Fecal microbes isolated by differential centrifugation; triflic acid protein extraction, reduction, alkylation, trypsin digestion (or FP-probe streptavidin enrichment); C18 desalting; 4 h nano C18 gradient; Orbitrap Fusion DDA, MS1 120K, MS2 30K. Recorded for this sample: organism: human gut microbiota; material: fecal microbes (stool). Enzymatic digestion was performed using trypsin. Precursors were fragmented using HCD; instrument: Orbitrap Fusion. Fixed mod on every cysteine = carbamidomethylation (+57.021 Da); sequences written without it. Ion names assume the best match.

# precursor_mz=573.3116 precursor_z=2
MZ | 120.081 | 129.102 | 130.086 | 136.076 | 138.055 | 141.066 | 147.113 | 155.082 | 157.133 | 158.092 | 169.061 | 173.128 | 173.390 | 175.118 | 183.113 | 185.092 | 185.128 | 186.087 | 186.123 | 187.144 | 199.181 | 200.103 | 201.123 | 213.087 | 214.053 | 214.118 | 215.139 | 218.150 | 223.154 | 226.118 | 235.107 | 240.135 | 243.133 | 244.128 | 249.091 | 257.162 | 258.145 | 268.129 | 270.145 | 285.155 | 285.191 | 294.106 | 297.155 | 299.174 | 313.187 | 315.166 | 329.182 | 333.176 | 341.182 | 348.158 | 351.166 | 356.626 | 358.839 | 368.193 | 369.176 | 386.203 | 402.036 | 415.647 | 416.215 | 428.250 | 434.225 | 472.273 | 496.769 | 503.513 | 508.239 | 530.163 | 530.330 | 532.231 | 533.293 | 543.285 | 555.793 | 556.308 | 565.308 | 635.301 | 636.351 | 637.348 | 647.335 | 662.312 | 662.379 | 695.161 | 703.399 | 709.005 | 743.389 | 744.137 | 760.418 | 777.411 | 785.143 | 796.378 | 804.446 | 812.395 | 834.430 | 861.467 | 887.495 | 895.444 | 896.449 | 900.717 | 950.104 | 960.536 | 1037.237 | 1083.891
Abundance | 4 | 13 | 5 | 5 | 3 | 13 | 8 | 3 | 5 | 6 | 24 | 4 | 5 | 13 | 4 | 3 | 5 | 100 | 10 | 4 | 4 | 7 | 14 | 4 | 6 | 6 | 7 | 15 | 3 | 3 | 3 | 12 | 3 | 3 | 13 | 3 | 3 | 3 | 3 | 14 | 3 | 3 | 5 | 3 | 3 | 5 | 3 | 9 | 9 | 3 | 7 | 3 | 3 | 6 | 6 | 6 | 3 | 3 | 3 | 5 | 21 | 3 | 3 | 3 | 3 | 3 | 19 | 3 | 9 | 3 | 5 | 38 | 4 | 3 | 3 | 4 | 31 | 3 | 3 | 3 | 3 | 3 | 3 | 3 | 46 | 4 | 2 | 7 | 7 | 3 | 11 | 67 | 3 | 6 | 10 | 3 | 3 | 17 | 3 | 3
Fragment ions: 186.09 = b2 | 861.47 = y8 | 760.42 = y7 | 647.34 = y6 | 169.06 = b2-NH3 | 434.23 = y4 | 960.54 = y9 | 218.15 = y2 | 285.16 = b3 | 201.12 = y2-NH3 | 129.10 = y1-H2O | 186.12 = internal-NV-CO | 333.18 = y3 | 533.29 = y5 | 147.11 = y1 | 215.14 = internal-TL | 214.12 = internal-NV | 369.18 = b4-NH3 | 158.09 = a2 | 386.20 = b4 | 368.19 = b4-H2O | 130.09 = y1-NH3 | 315.17 = y3-H2O | 428.25 = internal-NVTL | 187.14 = internal-TL-CO | 329.18 = internal-TLN | 268.13 = b3-NH3 | 416.22 = y4-H2O | 258.15 = y5-H2O++ | 257.16 = a3 | 743.39 = y7-NH3
Possible sequences: {"ANVTLNVTDAK": "99%"}
Modified residues: none; Molecular formula: C48H84N14O18; Monoisotopic mass: 1144.6088 Da; Cleavages seen: 9 of 10; Precursor neutral mass: 1144.609 Da; Stretches of unproven order: A1-N2